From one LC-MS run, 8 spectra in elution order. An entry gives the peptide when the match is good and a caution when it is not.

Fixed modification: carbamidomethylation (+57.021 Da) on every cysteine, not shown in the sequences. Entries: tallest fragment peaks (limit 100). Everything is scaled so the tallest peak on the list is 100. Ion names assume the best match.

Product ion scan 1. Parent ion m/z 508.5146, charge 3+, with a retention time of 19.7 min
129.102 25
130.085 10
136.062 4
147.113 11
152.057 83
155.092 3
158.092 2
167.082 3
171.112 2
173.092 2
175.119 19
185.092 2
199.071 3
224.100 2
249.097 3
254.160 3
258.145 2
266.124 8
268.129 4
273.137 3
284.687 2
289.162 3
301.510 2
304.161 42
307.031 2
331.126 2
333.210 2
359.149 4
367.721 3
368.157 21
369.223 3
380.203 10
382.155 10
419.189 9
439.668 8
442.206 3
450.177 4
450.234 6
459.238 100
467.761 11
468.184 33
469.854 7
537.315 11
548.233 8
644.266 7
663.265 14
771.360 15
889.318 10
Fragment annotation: y1 = 175.119; y2 = 304.161; y3 = 419.189; y4 = 548.233; y5 = 663.265; b2 = 266.124; b4 = 468.184; y1-17 = 158.092; b2-17 = 249.097; b4-18 = 450.177; b7-98(2+) = 382.155; b8-98(2+) = 439.668; int(QSD) = 331.126
Interpretation: HQSDPS(ph)EDEDER - 0.95

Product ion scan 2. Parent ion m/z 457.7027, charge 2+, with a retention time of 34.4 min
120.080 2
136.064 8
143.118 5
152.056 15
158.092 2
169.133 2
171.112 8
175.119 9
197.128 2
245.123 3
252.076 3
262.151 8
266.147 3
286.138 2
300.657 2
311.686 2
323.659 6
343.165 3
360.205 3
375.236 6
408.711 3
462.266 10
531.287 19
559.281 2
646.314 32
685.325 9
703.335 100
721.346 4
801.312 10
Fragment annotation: y1 = 175.119; y2 = 262.151; y3 = 375.236; y4 = 462.266; y7 = 801.312; b2 = 171.112; b3 = 286.138; y1-17 = 158.092; y2-17 = 245.123; y5-98 = 531.287; y5-98(2+) = 266.147; y6-98 = 646.314; y6-98(2+) = 323.659; y7-98 = 703.335; a2 = 143.118; p-98(2+) = 408.711
Interpretation: LGDS(ph)SLSR - 0.98

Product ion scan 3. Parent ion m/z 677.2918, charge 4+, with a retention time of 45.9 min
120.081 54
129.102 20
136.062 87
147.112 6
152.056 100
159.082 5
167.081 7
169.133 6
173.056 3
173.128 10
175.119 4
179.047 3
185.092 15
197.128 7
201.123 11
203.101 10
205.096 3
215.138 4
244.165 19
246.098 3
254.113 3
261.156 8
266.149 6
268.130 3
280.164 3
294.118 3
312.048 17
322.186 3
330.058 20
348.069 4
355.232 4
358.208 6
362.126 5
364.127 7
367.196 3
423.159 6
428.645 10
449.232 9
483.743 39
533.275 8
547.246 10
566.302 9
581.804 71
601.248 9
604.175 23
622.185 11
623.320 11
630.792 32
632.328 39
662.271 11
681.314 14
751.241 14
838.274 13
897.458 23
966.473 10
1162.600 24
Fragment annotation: y1 = 147.112; y2 = 244.165; y3 = 358.208; y5 = 566.302; y8 = 897.458; y8(2+) = 449.232; y11(2+) = 630.792; y12(2+) = 681.314; b5 = 622.185; b7(2+) = 428.645; y1-18 = 129.102; y9-98 = 966.473; y9-98(2+) = 483.743; y10-98(2+) = 533.275; y11-98 = 1162.600; y11-98(2+) = 581.804; y12-98(2+) = 632.328; b3-98 = 294.118; b4-98 = 423.159; b5-18 = 604.175; b6-18 = 751.241; b7-18 = 838.274; int(PS-18) = 167.081; int(PV-28) = 169.133; int(TV-28) = 173.128; int(PS) = 185.092; int(PV) = 197.128; int(TV) = 201.123; int(TT) = 203.101; int(PVS(ph)) = 364.127; imm. F = 120.081
Interpretation: HS(ph)SETFSSTTTVTPVS(ph)PSFAHNPK - 0.70 or HSS(ph)ETFSSTTTVTPVS(ph)PSFAHNPK - 0.25
Too few site-determining ions to place the modification firmly.

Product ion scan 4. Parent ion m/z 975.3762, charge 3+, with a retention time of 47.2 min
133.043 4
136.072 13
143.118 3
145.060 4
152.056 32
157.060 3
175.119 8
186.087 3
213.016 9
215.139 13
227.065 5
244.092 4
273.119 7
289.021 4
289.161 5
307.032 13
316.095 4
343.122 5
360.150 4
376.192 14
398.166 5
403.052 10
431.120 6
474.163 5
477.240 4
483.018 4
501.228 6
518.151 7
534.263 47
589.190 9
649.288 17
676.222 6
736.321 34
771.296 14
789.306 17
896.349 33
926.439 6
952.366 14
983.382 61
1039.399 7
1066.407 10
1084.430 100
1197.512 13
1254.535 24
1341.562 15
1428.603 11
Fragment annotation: y1 = 175.119; y2 = 289.161; y3 = 376.192; y4 = 477.240; y5 = 534.263; y6 = 649.288; y7 = 736.321; y8 = 896.349; y9 = 983.382; y10 = 1084.430; y11 = 1197.512; y12 = 1254.535; y13 = 1341.562; y14 = 1428.603; y7-17(2+) = 360.150; b4-98 = 343.122; b5-98 = 474.163; b6-98 = 589.190; b7-98 = 676.222; b8-98 = 789.306; b9-98 = 952.366; b10-98 = 1039.399; int(SG) = 145.060; int(GQ) = 186.087; int(IT) = 215.139; int(SGQ) = 273.119; imm. C(cam) = 133.043
Interpretation: ASDS(ph)MDSLYSGQSSSSGITSCSDGTSNR - 0.45 or AS(ph)DSMDSLYSGQSSSSGITSCSDGTSNR - 0.40 or ASDSMDS(ph)LYSGQSSSSGITSCSDGTSNR - 0.10
Too few site-determining ions to place the modification firmly.

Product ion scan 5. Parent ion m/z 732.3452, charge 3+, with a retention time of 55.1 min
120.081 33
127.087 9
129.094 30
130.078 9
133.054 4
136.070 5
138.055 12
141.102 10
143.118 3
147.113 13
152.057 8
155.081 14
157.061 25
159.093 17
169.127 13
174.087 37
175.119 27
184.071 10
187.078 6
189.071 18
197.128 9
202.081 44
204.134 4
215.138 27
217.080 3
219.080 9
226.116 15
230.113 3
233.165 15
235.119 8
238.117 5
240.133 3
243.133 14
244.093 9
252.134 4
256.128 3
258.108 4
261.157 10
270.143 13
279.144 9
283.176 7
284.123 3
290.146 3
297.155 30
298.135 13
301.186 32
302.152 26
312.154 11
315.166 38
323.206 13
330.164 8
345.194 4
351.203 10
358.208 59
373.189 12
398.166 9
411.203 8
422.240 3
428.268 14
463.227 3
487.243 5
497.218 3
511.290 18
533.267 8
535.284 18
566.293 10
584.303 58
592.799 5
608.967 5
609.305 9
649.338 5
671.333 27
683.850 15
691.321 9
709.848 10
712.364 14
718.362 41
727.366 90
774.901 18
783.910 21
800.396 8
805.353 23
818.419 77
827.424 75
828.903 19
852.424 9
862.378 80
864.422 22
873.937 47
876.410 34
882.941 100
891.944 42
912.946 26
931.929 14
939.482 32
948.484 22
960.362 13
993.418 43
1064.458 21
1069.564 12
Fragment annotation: y1 = 147.113; y2 = 204.134; y3 = 301.186; y4 = 358.208; y6 = 584.303; y7 = 671.333; y10 = 1069.564; y10(2+) = 535.284; y11(2+) = 592.799; y12(2+) = 649.338; y16(2+) = 876.410; b2 = 202.081; b3 = 315.166; y3-18 = 283.176; y6-18 = 566.293; y13-98(2+) = 683.850; y14-98(2+) = 727.366; y15-98(2+) = 783.910; y16-98(2+) = 827.424; y17-98(2+) = 891.944; y17-18(2+) = 931.929; y18-98(2+) = 948.484; b2-18 = 184.071; b3-18 = 297.155; b3-17 = 298.135; b9-18 = 993.418; a2 = 174.087; int(GP-28) = 127.087; int(GP) = 155.081; int(LE-28) = 215.138; int(ES) = 217.080; int(LE) = 243.133; int(PEG) = 284.123; int(SLE-18) = 312.154; int(SLE) = 330.164
Interpretation: NSLESISS(ph)IDRELSPEGPGK - 0.85 or NSLESIS(ph)SIDRELSPEGPGK - 0.10
Too few site-determining ions to place the modification firmly.

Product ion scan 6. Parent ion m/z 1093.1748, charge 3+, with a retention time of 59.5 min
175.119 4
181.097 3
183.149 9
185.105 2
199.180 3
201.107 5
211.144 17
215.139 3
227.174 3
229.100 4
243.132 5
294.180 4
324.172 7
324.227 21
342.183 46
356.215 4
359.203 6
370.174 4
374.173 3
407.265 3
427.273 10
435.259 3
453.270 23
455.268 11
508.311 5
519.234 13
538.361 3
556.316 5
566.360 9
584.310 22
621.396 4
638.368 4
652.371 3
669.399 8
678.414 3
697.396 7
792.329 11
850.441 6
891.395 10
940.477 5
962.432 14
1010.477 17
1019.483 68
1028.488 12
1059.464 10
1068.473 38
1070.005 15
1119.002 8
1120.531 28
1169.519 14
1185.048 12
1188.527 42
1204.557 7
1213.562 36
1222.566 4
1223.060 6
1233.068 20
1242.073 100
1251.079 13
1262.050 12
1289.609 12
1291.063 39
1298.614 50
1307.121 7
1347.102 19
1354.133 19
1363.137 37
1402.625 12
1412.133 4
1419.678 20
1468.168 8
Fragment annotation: y1 = 175.119; y3 = 359.203; y4 = 519.234; y7 = 792.329; y8 = 891.395; y9 = 962.432; y11 = 1188.527; y19(2+) = 1068.473; y20(2+) = 1119.002; y21(2+) = 1169.519; y24(2+) = 1291.063; y26(2+) = 1412.133; b2 = 229.100; b3 = 342.183; b4 = 455.268; b5 = 584.310; b6 = 697.396; b9 = 940.477; y19-98(2+) = 1019.483; y19-18(2+) = 1059.464; y20-98(2+) = 1070.005; y21-98(2+) = 1120.531; y23-98(2+) = 1213.562; y24-98(2+) = 1242.073; y25-98(2+) = 1298.614; y26-98(2+) = 1363.137; y27-98(2+) = 1419.678; b3-18 = 324.172; b22-18(2+) = 1185.048; a2 = 201.107; a4 = 427.273; a5 = 556.316; a6 = 669.399; int(PL-28) = 183.149; int(LL-28) = 199.180; int(PL) = 211.144; int(LE-28) = 215.139; int(LL) = 227.174; int(LE) = 243.132; int(PLL) = 324.227; int(LLE) = 356.215; int(PLLE) = 453.270
Interpretation: MPLLELGGETTPPLSTERS(ph)PEAVGSECPSR - 0.75 or MPLLELGGETTPPLS(ph)TERSPEAVGSECPSR - 0.15 or MPLLELGGETTPPLST(ph)ERSPEAVGSECPSR - 0.05
Too few site-determining ions to place the modification firmly.

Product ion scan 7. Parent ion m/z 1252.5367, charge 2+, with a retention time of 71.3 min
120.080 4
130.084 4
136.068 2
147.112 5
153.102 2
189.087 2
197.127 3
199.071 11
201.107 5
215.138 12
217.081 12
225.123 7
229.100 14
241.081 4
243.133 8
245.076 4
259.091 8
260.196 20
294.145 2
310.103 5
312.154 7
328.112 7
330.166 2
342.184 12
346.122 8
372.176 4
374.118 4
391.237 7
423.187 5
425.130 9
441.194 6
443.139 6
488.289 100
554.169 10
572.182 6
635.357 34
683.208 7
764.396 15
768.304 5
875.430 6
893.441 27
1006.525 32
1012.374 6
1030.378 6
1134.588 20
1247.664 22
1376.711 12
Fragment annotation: y1 = 147.112; y2 = 260.196; y3 = 391.237; y4 = 488.289; y5 = 635.357; y6 = 764.396; y7 = 893.441; y8 = 1006.525; y9 = 1134.588; y10 = 1247.664; y11 = 1376.711; b2 = 243.133; b3 = 330.166; y1-17 = 130.084; b2-18 = 225.123; b3-18 = 312.154; b4-18 = 441.194; b9-98 = 1030.378; a2 = 215.138; int(SE-28) = 189.087; int(SE-18) = 199.071; int(PM-28) = 201.107; int(SE) = 217.081; int(PM) = 229.100; int(EE-18) = 241.081; int(ED) = 245.076; int(EE) = 259.091; int(SEE-18) = 328.112; int(PML) = 342.184; int(SEE) = 346.122; int(EEL) = 372.176; int(EDE) = 374.118; imm. F = 120.080
Interpretation: ELSEES(ph)EDEELQLEEFPMLK - 0.90 or ELS(ph)EESEDEELQLEEFPMLK - 0.10
Too few site-determining ions to place the modification firmly.

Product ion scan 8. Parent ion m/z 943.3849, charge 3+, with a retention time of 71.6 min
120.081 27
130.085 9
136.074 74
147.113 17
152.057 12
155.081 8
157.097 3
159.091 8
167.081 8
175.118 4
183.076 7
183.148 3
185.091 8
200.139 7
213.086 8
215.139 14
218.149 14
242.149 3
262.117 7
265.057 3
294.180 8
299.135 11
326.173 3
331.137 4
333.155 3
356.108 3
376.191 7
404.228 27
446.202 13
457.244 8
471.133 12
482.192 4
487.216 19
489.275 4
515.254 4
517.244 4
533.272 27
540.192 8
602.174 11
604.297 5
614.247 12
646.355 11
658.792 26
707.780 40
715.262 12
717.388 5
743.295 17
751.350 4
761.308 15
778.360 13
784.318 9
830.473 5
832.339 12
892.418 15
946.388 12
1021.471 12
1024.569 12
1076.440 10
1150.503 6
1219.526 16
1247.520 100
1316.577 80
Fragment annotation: y1 = 147.113; y2 = 218.149; y3 = 404.228; y4 = 533.272; y5 = 646.355; y7 = 892.418; y8 = 1021.471; y9 = 1150.503; y11(2+) = 707.780; b6 = 614.247; b7 = 761.308; b8 = 832.339; b9 = 946.388; y1-17 = 130.085; y2-18 = 200.139; y4-18 = 515.254; y10-98 = 1219.526; y11-98 = 1316.577; y11-98(2+) = 658.792; b2-18 = 183.076; b5-18 = 482.192; b7-18 = 743.295; b10-17 = 1076.440; int(PS-28) = 157.097; int(PS-18) = 167.081; int(PS) = 185.091; int(DP) = 213.086; int(NF) = 262.117; int(PS(ph)) = 265.057; int(PSN) = 299.135; int(NFA) = 333.155; int(PSNF) = 446.202; imm. F = 120.081; imm. Y = 136.074; imm. W = 159.091
Interpretation: EADPSNFANFSAYPS(ph)EEDMIEWAK - 0.99

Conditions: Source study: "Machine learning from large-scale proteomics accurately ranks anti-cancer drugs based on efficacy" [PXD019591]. The origin of the sample is Homo sapiens. Recorded for this sample: material: cancer cell line. Peptides were produced with trypsin as the protease. Instrument | Q Exactive Plus.